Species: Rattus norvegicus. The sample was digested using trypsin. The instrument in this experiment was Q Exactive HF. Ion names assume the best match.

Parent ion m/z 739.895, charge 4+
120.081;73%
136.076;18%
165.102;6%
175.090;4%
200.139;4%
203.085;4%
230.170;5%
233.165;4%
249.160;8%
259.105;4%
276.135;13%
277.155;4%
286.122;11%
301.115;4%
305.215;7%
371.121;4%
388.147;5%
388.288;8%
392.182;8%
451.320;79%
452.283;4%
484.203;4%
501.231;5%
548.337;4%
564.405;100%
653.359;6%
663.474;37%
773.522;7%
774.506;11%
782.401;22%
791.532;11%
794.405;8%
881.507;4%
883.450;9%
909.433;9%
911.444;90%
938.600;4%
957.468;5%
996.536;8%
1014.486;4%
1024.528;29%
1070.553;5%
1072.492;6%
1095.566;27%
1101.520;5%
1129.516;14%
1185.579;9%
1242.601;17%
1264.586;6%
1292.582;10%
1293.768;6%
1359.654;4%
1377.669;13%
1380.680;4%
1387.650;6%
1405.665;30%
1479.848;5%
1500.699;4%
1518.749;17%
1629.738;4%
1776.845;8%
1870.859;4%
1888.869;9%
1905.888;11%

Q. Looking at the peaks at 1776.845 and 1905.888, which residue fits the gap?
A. The gap amounts to 129.043; the matching residue is glutamate (E) at residue mass 129.043.

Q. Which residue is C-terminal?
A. K = lysine.

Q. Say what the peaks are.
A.
451.320	y1 +K[TMTpro]
564.405	y2 +L
663.474	y3 +V
791.532	y4 +Q
938.600	y5 +F
277.155	b2 +IY
392.182	b3 +D
1070.553	b6 +MDK[TMTpro]
1185.579	b7 +D
1242.601	b8 +G
1405.665	b9 +Y
1518.749	b10 +I
1776.845	b13 +SNG
1905.888	b14 +E
773.522	y4-H2O
774.506	y4-NH3
1387.650	b9-H2O
1888.869	b14-NH3
249.160	a2
1377.669	a9
259.105	internal-SNG
276.135	internal-FQ
301.115	internal-NGE
388.147	internal-SNGE
548.337	internal-DK[TMTpro]
794.405	internal-DMDK[TMTpro]
120.081	Imm-F
136.076	Imm-Y
305.215	tag ion

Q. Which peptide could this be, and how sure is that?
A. IYDMDK[TMTpro]DGYISNGELFQVLK[TMTpro], 99%

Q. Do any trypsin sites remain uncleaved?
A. 1; cleavage was missed after K6.

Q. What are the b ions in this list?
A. b2, b3, b6, b7, b8, b9, b10, b13 and b14.

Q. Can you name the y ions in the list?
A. y1, y2, y3, y4 and y5.